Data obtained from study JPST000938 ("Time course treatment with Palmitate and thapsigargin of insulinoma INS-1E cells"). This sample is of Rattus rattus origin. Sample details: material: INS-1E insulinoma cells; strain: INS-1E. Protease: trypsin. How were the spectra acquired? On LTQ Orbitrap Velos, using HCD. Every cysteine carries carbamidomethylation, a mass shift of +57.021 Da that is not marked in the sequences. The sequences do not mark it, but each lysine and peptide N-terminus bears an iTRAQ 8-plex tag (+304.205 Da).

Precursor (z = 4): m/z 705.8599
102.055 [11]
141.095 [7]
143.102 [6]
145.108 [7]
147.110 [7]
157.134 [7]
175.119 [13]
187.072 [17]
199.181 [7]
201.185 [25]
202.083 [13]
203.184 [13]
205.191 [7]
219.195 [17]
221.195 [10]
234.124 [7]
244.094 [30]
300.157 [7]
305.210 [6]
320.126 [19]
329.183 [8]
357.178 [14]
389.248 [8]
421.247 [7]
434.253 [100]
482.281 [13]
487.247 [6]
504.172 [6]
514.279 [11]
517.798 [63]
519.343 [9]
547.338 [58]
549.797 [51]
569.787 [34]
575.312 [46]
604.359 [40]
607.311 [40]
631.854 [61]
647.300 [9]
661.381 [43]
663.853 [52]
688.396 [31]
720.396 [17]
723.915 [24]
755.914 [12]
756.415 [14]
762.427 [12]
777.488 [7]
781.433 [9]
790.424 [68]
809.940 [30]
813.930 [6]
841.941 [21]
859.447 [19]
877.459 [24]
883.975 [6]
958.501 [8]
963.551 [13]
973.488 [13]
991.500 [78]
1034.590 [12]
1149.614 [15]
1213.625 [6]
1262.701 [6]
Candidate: ELGGESNFGDALLDAGESM[Oxidation]KR
Reliability: 99%
Next best: none in contention
Mods: oxidation on M19 | Molecular formula: C105[13C]14H194N32[15N]2O42S | Calculated mass: 2819.4221 Da | Mass error: -4.1 ppm | Share of listed intensity explained: 84% | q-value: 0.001 | Protein match: Endophilin-A2 (Sh3gl1, O35964) | Protein positions: 103-123 | Precursor neutral mass: 2819.410 Da
Annotated peaks:
102.055 [11] E immonium
141.095 [7] unassigned
143.102 [6] unassigned
145.108 [7] unassigned
147.110 [7] unassigned
157.134 [7] unassigned
175.119 [13] y1
187.072 [17] GE internal
199.181 [7] unassigned
201.185 [25] unassigned
202.083 [13] SN internal
203.184 [13] unassigned
205.191 [7] unassigned
219.195 [17] unassigned
221.195 [10] unassigned
234.124 [7] unassigned
244.094 [30] GGE internal
300.157 [7] DAL internal
305.210 [6] tag ion
320.126 [19] FGD internal
329.183 [8] unassigned
357.178 [14] LGGE internal
389.248 [8] y4-CH4SO 2+
421.247 [7] y4 2+
434.253 [100] b1
482.281 [13] y6-CH4SO 2+
487.247 [6] unassigned
504.172 [6] unassigned
514.279 [11] y6 2+
517.798 [63] y7-CH4SO 2+
519.343 [9] a2
547.338 [58] b2
549.797 [51] y7 2+
569.787 [34] unassigned
575.312 [46] y8-CH4SO 2+
604.359 [40] b3
607.311 [40] y8 2+
631.854 [61] y9-CH4SO 2+
647.300 [9] unassigned
661.381 [43] b4
663.853 [52] y9 2+
688.396 [31] y10-CH4SO 2+
720.396 [17] y10 2+
723.915 [24] y11-CH4SO 2+
755.914 [12] y11 2+
756.415 [14] y11 2+ isotope
762.427 [12] a5
777.488 [7] y4-CH4SO
781.433 [9] unassigned
790.424 [68] b5
809.940 [30] y13-CH4SO 2+
813.930 [6] unassigned
841.941 [21] y13 2+
859.447 [19] b6-H2O
877.459 [24] b6
883.975 [6] unassigned
958.501 [8] unassigned
963.551 [13] y6-CH4SO
973.488 [13] b7-H2O
991.500 [78] b7
1034.590 [12] y7-CH4SO
1149.614 [15] y8-CH4SO
1213.625 [6] y8
1262.701 [6] y9-CH4SO